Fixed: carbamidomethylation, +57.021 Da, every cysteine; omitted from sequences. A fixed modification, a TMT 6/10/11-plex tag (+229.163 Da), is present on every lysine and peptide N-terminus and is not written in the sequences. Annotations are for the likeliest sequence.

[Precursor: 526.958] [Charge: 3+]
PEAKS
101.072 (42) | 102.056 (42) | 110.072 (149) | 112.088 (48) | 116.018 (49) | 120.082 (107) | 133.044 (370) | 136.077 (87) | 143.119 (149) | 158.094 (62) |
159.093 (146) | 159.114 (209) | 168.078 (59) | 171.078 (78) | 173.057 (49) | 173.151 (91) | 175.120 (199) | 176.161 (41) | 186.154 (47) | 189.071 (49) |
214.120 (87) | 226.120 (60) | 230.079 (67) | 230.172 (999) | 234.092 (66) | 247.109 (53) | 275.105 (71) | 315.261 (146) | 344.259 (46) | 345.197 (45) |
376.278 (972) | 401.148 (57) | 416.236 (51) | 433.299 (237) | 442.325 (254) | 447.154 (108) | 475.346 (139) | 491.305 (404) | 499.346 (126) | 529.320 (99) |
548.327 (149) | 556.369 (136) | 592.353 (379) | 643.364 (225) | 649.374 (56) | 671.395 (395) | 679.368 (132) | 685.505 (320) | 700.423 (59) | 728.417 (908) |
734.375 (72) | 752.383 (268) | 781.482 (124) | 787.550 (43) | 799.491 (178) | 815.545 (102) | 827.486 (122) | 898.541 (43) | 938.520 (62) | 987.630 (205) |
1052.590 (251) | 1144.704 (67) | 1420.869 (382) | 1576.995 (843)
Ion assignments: 376.278 y1 +K, 491.305 y2 +D, 592.353 y3 +T, 752.383 y4 +C, 442.325 b2 +IV, 499.346 b3 +G, 556.369 b4 +G, 671.395 b5 +D, 728.417 b6 +G, 827.486 b7 +V, 734.375 y4-H2O, 315.261 a1, 700.423 a6, 799.491 a7, 214.120 int(VGG), 230.079 int(GGD), 133.044 immonium C(cam), 230.172 whole tag
Top hit: IVGGDGVCTDK
Probability: 0.99
Also possible: nothing close
PTMs: only the fixed ones | Chemical formula: C61[13C]8H117N15[15N]2O22S | Backbone bonds with an ion: 9 of 10 | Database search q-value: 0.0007 | Protein match: ABC-type transporter, periplasmic component: HAAT family (livK2, Q0K7B6) | Organism: Cupriavidus necator | Neutral mass: 1577.852 Da | Residues the ladder does not order: I1-V2

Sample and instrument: Origin (species): Cupriavidus necator H16. Cleavage enzyme: trypsin. Instrument for these spectra: Q Exactive. Fragments with a clear isotope pattern were recalculated as singly charged ions.